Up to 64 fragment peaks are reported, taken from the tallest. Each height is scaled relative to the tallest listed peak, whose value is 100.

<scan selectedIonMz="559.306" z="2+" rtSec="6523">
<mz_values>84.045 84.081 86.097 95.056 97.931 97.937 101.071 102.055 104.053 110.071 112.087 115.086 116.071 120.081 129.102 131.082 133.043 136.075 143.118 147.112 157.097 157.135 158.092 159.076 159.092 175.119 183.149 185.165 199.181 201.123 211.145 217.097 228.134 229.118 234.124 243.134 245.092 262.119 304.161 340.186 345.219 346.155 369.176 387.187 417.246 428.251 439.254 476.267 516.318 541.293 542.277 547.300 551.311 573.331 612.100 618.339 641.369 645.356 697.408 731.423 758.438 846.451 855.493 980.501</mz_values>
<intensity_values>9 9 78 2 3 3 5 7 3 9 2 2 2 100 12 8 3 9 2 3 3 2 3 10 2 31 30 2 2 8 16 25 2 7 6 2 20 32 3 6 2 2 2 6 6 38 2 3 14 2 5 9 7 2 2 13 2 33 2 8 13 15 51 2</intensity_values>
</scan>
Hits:
* SAIDLAAMLGR, probability 99%
Mods: none | Molecular formula: C47H84N14O15S | Monoisotopic mass: 1116.5961 Da | Bond coverage: 7 of 10 | Species: Nematostella vectensis | Order taken from the database: S1-A2, M8-G10
Annotated peaks:
86.097: Imm-L/I
104.053: Imm-M
112.087: Imm-R-NH3
131.082: a(2)+
158.092: y(1)-NH3+
159.076: b(2)+
175.119: y(1)+
369.176: b(4)-H2O+
387.187: b(4)+
476.267: y(4)+
547.300: y(5)+
618.339: y(6)+
731.423: y(7)+
846.451: y(8)+
Another precursor seems to contribute: FNPLEVLER (2+), giving b(2)+ 262.119, y(2)+ 304.161, y(3)+ 417.246, y(4)+ 516.318, y(5)+ 645.356, y(6)+ 758.438, y(7)+ 855.493

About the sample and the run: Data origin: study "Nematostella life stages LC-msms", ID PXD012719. The sample under study is from Nematostella vectensis. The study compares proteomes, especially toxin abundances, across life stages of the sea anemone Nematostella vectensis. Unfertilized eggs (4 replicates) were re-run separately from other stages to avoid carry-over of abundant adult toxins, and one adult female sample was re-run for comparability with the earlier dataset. The proteins underwent trypsin digestion. The measurements used Q Exactive as the mass spectrometer and HCD for fragmentation.